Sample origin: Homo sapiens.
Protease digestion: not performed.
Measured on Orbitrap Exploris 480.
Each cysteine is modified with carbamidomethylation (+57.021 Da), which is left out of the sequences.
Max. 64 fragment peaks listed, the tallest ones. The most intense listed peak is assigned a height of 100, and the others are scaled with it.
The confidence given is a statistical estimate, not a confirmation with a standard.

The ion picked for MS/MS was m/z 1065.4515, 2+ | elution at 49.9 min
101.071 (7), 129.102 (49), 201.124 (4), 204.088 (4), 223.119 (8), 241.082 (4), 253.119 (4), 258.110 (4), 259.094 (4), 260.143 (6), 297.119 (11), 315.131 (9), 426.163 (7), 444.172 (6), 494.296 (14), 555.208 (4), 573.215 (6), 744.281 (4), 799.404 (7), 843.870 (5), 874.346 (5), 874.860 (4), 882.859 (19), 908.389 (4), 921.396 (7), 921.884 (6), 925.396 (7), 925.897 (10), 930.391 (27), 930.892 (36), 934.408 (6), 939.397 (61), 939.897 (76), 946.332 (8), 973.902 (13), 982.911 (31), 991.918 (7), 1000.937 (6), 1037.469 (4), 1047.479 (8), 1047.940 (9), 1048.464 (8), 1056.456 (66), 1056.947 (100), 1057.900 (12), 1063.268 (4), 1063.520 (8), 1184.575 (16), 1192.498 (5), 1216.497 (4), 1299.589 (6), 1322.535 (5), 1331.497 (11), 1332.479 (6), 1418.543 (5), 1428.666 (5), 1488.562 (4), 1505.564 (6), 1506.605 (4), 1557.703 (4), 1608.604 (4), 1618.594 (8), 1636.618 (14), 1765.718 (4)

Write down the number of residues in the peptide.
It has 18 residues.

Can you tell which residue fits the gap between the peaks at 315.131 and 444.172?
They sit 129.041 apart, and that matches glutamate (E) (residue mass 129.043).

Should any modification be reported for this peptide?
No, none.

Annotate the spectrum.
253.119 (y2 +SF) | 494.296 (y4 +KL) | 799.404 (y7 +SSM) | 1184.575 (y10 +NRD) | 1299.589 (y11 +D) | 1428.666 (y12 +E) | 1557.703 (y13 +E) | 843.870 (y14++ +E) | 908.389 (y15++ +E) | 1000.937 (y17++ +GQ) | 315.131 (b3 +EGQ) | 444.172 (b4 +E) | 573.215 (b5 +E) | 946.332 (b8 +EED) | 1331.497 (b11 +NRD) | 1418.543 (b12 +S) | 1505.564 (b13 +S) | 1636.618 (b14 +M) | 882.859 (b15++ +K) | 939.397 (b16++ +L) | 982.911 (b17++ +S) | 991.918 (y17-H2O++) | 297.119 (b3-H2O) | 426.163 (b4-H2O) | 555.208 (b5-H2O) | 1488.562 (b13-NH3) | 744.281 (b13-H2O++) | 1618.594 (b14-H2O) | 874.346 (b15-NH3++) | 930.391 (b16-H2O++) | 930.892 (b16-NH3++) | 973.902 (b17-H2O++) | 1608.604 (a14) | 1056.456 (p-H2O++) | 1056.947 (p-NH3++) | 201.124 (LS internal) | 241.082 (EE-H2O internal) | 258.110 (QE internal) | 259.094 (EE internal) | 260.143 (MK internal) | 101.071 (imm. Q) | 939.897 (b16++ isotope)

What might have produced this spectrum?
EGQEEEEDNRDSSMKLSF, very strong